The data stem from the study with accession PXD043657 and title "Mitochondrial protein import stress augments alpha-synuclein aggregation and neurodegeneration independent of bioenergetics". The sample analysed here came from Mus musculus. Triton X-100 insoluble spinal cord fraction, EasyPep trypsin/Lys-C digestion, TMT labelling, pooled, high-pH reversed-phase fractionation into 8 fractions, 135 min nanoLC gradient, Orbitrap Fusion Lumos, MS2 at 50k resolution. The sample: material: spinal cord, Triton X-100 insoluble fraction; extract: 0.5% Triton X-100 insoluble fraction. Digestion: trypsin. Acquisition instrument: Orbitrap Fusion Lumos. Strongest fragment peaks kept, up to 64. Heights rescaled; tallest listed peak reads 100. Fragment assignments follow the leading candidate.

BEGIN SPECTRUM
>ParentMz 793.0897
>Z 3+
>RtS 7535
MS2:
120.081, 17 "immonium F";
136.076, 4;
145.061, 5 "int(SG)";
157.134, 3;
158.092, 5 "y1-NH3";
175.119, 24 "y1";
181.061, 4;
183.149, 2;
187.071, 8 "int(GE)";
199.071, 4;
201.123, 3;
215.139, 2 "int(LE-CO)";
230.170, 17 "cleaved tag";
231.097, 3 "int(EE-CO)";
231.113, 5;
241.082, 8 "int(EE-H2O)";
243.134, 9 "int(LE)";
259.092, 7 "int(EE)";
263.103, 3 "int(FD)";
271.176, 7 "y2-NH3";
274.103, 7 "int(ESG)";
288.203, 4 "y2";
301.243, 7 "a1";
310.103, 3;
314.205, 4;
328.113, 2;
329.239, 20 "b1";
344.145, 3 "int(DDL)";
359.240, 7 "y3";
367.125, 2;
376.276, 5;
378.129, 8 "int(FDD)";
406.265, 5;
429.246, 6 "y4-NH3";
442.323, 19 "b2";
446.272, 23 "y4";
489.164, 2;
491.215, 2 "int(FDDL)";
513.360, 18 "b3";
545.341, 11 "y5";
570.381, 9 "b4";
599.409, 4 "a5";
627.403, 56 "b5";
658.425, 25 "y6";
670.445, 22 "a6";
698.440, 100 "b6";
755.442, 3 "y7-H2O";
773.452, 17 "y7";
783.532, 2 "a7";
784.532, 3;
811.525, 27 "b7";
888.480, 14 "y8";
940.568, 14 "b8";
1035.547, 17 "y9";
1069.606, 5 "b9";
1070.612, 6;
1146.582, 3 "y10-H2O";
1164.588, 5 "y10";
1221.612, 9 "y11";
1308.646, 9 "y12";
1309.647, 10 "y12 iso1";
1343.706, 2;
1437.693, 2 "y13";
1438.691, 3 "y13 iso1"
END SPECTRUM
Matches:
1) [+229.1629]-VLAGGALEESGEFDDLVSALR (prob. 99%)
Matched intensity: 91%
Bonds covered: 20 of 20
From protein: Disheveled-associated activator of morphogenesis 2 (Daam2, Q80U19)
Taxon: Mus musculus
Neutral mass: 2376.247 Da
Stretches of unproven order: none